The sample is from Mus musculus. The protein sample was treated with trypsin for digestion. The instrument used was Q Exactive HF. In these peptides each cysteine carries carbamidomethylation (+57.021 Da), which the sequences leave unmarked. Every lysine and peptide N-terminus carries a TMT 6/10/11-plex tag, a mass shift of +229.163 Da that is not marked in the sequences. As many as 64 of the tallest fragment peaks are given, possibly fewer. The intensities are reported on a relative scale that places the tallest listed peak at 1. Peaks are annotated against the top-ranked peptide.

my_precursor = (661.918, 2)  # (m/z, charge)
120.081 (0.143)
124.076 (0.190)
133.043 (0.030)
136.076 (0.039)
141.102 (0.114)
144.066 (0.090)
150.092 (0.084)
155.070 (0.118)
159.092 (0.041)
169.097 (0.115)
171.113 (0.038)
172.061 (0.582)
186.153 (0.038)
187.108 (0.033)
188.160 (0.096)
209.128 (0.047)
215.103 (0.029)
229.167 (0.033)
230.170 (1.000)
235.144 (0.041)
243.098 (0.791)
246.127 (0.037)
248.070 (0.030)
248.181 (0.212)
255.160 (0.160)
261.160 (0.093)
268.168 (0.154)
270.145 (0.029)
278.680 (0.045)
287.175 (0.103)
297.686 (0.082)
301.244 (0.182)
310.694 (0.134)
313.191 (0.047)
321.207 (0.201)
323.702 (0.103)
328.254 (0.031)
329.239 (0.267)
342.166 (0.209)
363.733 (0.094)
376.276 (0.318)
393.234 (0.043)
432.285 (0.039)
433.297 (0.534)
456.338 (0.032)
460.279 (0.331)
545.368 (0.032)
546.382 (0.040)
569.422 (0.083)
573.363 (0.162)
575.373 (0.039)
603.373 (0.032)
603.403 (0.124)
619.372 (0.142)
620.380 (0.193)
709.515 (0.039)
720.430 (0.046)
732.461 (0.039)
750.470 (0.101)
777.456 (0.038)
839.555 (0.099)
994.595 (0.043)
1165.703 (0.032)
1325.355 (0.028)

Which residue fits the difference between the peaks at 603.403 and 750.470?
The gap equals 147.067 and corresponds to phenylalanine (F), which has a residue mass of 147.068.

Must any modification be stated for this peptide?
None to report.

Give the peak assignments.
y1 (376.28) | y2 (433.30) | y3 (546.38) | y4 (603.40) | y5 (750.47) | y6^2 (432.29) | y7 (994.60) | b1 (329.24) | b2 (460.28) | b3 (573.36) | b4 (720.43) | b5 (777.46) | a1 (301.24) | a3 (545.37) | imm(F) (120.08) | intact tag (230.17)

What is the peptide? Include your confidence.
1. VMLFGLGK (prob. 99%)